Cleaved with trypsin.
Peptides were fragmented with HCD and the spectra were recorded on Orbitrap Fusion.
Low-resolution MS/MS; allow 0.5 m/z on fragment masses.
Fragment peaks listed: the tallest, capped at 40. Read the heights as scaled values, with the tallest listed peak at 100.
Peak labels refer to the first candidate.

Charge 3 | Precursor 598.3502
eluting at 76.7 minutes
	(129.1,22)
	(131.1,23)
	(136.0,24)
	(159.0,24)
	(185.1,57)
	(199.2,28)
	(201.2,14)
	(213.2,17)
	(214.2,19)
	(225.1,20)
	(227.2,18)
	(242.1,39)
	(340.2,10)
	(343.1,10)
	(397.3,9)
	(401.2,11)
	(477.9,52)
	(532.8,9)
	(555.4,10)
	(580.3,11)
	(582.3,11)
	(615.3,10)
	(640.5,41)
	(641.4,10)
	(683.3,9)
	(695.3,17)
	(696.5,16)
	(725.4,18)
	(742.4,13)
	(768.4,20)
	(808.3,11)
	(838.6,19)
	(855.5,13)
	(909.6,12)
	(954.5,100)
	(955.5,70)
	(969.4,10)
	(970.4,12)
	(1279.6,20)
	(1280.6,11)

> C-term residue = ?
K = lysine.

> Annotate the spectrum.
131.1 -> y2++ +LK; 397.3 -> y3 +H; 199.2 -> y3++; 725.4 -> y6 +LTN; 838.6 -> y7 +L; 909.6 -> y8 +A; 1279.6 -> y11 +PSW; 640.5 -> y11++; 213.2 -> b2 +LV; 401.2 -> b4 +TS; 201.2 -> b4++; 477.9 -> b9++; 129.1 -> y1-H2O; 242.1 -> y2-H2O; 582.3 -> b11-H2O++; 185.1 -> a2; 159.0 -> Imm-W; 1280.6 -> y11 M+1

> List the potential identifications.
LVTSLPSWALLTNHLK [0.99]

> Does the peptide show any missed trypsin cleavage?
Missed cleavages: none.

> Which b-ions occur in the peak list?
b2, b4 and b9.

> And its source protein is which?
Sal-like protein 2 (Sall2, Q9QX96), residues 552 to 567.